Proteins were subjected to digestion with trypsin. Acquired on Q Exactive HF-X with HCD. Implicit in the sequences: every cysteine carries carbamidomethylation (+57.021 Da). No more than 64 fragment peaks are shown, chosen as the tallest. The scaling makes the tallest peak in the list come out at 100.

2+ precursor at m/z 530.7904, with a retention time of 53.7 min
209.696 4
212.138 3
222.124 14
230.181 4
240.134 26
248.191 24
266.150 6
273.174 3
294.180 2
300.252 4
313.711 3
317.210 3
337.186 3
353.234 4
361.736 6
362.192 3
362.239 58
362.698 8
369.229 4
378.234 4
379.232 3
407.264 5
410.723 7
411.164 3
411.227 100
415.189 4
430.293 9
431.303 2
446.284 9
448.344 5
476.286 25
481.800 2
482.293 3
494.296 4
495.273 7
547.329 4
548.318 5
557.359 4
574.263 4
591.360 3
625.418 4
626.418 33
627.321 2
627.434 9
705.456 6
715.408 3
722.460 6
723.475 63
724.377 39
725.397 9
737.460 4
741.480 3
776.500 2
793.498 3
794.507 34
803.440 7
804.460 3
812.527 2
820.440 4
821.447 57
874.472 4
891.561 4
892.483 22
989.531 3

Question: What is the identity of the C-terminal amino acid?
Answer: It is lysine (K).

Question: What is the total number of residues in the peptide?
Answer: Residues: 10.

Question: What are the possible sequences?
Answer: APAPPVLS(ph)PK(+4) [0.99]

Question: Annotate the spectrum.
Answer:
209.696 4 unassigned
212.138 3 a3
222.124 14 b3-H2O
230.181 4 y2-H2O
240.134 26 b3
248.191 24 y2
266.150 6 int PAP
273.174 3 unassigned
294.180 2 int PPV
300.252 4 unassigned
313.711 3 y6-H3PO4++
317.210 3 y3-H3PO4
337.186 3 b4
353.234 4 unassigned
361.736 6 unassigned
362.192 3 unassigned
362.239 58 y7-H3PO4++
362.698 8 y6++
369.229 4 unassigned
378.234 4 unassigned
379.232 3 unassigned
407.264 5 int PPVL
410.723 7 unassigned
411.164 3 unassigned
411.227 100 y7++
415.189 4 y3
430.293 9 y4-H3PO4
431.303 2 unassigned
446.284 9 y9-H3PO4++
448.344 5 unassigned
476.286 25 unassigned
481.800 2 p-H3PO4++
482.293 3 unassigned
494.296 4 unassigned
495.273 7 y9++
547.329 4 unassigned
548.318 5 unassigned
557.359 4 unassigned
574.263 4 int PPVLS(ph)
591.360 3 unassigned
625.418 4 unassigned
626.418 33 y6-H3PO4
627.321 2 unassigned
627.434 9 unassigned
705.456 6 unassigned
715.408 3 b8-H3PO4
722.460 6 unassigned
723.475 63 y7-H3PO4
724.377 39 unassigned
725.397 9 unassigned
737.460 4 unassigned
741.480 3 unassigned
776.500 2 unassigned
793.498 3 unassigned
794.507 34 y8-H3PO4
803.440 7 y7-H2O
804.460 3 unassigned
812.527 2 unassigned
820.440 4 unassigned
821.447 57 y7
874.472 4 y8-H2O
891.561 4 y9-H3PO4
892.483 22 y8
989.531 3 y9

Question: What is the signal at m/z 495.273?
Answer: m/z 495.273 represents y9++, namely the last 9 residues (PAPPVLSPK), charge 2+.

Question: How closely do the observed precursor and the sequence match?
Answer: Computed m/z 530.7907, giving -0.5 ppm error.

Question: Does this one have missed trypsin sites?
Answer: There are none.

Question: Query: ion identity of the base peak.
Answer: At m/z 411.227 the ion is y7++, which denotes the last 7 residues (PPVLSPK), charge 2+.